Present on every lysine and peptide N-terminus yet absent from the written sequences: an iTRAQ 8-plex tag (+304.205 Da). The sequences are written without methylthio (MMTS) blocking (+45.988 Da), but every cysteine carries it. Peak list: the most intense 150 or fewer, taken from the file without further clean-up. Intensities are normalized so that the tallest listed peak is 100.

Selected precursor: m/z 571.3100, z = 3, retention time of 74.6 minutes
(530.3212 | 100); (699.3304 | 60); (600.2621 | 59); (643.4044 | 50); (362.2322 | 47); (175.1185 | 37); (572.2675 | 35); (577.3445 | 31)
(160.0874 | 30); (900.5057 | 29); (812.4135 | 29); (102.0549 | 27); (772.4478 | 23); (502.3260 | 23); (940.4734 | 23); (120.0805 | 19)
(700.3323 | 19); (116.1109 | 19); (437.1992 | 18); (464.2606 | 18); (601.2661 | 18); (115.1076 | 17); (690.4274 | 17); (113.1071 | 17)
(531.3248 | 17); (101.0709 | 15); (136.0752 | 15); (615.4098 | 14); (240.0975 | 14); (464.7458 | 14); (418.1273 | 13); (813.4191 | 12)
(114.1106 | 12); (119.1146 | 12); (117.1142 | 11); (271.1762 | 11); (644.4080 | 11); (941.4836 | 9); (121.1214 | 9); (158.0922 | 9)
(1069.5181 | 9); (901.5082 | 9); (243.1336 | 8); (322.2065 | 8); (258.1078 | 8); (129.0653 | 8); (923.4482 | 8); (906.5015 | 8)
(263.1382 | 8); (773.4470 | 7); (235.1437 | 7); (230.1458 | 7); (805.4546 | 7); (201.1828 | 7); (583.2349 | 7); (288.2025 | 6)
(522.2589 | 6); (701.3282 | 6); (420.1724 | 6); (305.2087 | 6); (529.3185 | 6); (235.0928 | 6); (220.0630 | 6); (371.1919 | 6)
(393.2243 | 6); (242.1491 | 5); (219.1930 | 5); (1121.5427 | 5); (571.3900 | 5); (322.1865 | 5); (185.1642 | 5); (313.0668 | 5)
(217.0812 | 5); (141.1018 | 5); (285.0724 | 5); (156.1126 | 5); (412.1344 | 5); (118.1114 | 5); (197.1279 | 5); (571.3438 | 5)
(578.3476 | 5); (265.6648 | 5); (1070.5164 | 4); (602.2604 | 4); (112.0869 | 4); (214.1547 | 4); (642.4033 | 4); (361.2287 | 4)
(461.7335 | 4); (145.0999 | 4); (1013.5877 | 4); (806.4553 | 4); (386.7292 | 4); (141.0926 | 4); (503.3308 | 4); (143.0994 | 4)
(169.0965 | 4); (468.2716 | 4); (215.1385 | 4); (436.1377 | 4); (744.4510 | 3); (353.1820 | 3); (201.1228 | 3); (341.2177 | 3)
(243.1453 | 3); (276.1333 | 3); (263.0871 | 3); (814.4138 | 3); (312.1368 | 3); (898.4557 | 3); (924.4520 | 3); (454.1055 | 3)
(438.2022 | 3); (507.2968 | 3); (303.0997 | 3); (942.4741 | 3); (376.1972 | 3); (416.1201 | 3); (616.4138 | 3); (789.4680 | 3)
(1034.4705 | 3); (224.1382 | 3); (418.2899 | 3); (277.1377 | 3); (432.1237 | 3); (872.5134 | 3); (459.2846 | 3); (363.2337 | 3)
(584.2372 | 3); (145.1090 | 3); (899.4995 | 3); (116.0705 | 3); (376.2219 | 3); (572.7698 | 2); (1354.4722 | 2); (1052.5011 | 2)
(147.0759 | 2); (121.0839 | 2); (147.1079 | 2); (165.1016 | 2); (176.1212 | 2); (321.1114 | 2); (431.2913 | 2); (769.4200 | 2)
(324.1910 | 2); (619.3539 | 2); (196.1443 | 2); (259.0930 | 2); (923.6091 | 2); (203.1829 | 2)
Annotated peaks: b3 (530.3212) | y5 (699.3304) | y4 (600.2621) | b4 (643.4044) | b1 (362.2322) | y1 (175.1185) | b6 (900.5057) | y6 (812.4135) | E immonium (102.0549) | b5 (772.4478) | a3 (502.3260) | y7 (940.4734) | y5 iso1 (700.3323) | reporter ion (116.1109) | y3 (437.1992) | y4 iso1 (601.2661) | reporter ion (115.1076) | reporter ion (113.1071) | b3 iso1 (531.3248) | Q immonium (101.0709) | Y immonium (136.0752) | a4 (615.4098) | int(EQ-18) (240.0975) | y6 iso1 (813.4191) | reporter ion (114.1106) | reporter ion (119.1146) | reporter ion (117.1142) | y2-17 (271.1762) | b4 iso1 (644.4080) | y7 iso1 (941.4836) | reporter ion (121.1214) | y1-17 (158.0922) | y8 (1069.5181) | b6 iso1 (901.5082) | int(LE) (243.1336) | int(EQ) (258.1078) | y7-17 (923.4482) | int(VY) (263.1382) | b5 iso1 (773.4470) | int(VY-28) (235.1437) | y4-17 (583.2349) | y2 (288.2025) | y3-17 (420.1724) | int(CI-28) (235.0928) | int(LEQ) (371.1919) | int(QL) (242.1491) | int(YC) (313.0668) | int(PA-28) (141.1018) | int(YC-28) (285.0724) | int(VYC) (412.1344) | reporter ion (118.1114) | y8 iso1 (1070.5164) | R-17 immonium (112.0869) | int(QL-28) (214.1547) | b7 (1013.5877) | a3 iso1 (503.3308) | int(PA) (169.0965) | int(LE-28) (215.1385) | a5 (744.4510) | int(LEQ-18) (353.1820) | int(QLV) (341.2177) | int(CI) (263.0871) | y7-17 iso1 (924.4520) | y3 iso1 (438.2022) | a4 iso1 (616.4138) | a6 (872.5134) | b2 (459.2846) | b1 iso1 (363.2337) | y4-17 iso1 (584.2372) | int(LVY) (376.2219) | y1 iso1 (176.1212) | a2 (431.2913)
Proposed peptides:
1. GPALEQLVYCIR	0.99
Formula: C69[13C]7H126N19[15N]O20S2
Intensity explained: 68%
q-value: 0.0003
Observed mass: 1710.908 Da
Stretches of unproven order: none

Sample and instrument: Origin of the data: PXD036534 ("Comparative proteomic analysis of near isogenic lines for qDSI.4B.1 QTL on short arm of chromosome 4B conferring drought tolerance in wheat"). The sample originates from Triticum aestivum. Conditions of this sample: strain: near-isogenic line pair qDSI.4B.1-8; material: flag leaf; time: 7 days after anthesis; fraction: 8. Cleaved with trypsin. Data acquired on Q Exactive HF.